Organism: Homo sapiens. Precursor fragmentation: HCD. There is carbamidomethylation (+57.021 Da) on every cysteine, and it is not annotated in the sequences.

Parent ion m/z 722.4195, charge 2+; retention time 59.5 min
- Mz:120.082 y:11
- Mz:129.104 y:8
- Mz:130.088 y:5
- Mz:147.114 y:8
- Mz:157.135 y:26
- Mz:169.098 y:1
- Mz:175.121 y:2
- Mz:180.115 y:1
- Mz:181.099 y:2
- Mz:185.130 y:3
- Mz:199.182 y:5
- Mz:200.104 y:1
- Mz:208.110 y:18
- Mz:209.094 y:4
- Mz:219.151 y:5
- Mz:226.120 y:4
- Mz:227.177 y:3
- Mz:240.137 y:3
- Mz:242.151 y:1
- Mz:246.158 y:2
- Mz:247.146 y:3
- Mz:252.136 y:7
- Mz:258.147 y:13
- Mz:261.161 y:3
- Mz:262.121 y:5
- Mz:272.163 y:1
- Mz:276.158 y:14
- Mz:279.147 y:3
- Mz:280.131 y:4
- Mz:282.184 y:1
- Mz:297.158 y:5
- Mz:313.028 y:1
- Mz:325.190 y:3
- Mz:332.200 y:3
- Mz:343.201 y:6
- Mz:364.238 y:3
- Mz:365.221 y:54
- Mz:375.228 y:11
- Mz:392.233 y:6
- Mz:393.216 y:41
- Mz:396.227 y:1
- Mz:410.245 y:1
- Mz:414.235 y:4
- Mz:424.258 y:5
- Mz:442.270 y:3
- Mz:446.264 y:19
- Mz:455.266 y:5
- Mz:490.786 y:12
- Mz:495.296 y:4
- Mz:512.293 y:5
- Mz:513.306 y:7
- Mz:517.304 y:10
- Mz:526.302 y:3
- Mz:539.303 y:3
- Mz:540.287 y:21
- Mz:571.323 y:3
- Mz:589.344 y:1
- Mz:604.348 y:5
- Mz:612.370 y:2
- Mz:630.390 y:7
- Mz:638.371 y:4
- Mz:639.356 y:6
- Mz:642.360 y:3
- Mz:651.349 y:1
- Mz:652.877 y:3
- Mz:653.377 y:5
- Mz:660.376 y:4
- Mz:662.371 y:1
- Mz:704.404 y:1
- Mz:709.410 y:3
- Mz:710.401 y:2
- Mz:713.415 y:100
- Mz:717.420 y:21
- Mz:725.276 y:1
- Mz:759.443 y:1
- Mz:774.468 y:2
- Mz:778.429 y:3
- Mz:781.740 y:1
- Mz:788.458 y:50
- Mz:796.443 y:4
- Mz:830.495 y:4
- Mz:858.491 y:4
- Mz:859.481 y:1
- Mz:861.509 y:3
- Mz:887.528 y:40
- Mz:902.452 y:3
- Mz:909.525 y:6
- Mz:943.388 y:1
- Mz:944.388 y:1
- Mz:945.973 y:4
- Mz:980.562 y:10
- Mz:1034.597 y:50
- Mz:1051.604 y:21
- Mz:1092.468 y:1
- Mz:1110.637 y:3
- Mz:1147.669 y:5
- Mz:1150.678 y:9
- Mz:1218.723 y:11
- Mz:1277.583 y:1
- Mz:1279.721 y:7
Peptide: QPAIFVASLAAVEK [0.99]
Modifications: none
Monoisotopic mass: 1442.8133 Da
Precursor error: +7.7 ppm
Matched intensity: 75%
Bonds covered: 12 of 13
From protein: Malonyl-CoA-acyl carrier protein transacylase, mitochondrial (MCAT, Q8IVS2)
Location: 121-134
Precursor neutral mass: 1442.824 Da
Order taken from the database: Q1-P2
Annotation:
  147.114 y1
  276.158 y2
  375.228 y3
  446.264 y4
  517.304 y5
  630.390 y6
  717.420 y7
  788.458 y8
  887.528 y9
  1034.597 y10
  1147.669 y11
  1218.723 y12
  226.120 b2
  297.158 b3
  410.245 b4
  129.104 y1-H2O
  130.088 y1-NH3
  258.147 y2-H2O
  612.370 y6-H2O
  208.110 b2-H2O
  209.094 b2-NH3
  279.147 b3-H2O
  280.131 b3-NH3
  392.233 b4-H2O
  393.216 b4-NH3
  539.303 b5-H2O
  540.287 b5-NH3
  638.371 b6-H2O
  639.356 b6-NH3
  709.410 b7-H2O
  710.401 b7-NH3
  796.443 b8-H2O
  909.525 b9-H2O
  980.562 b10-H2O
  1051.604 b11-H2O
  1150.678 b12-H2O
  1279.721 b13-H2O
  713.415 precursor-H2O++
  157.135 int(AI-CO)
  169.098 int(PA)
  185.130 int(AI)
  219.151 int(FV-CO)
  242.151 int(AAV)
  247.146 int(FV)
  261.161 int(IF)
  272.163 int(ASL)
  282.184 int(PAI)
  332.200 int(AIF)
  343.201 int(ASLA)
  120.082 imm(F)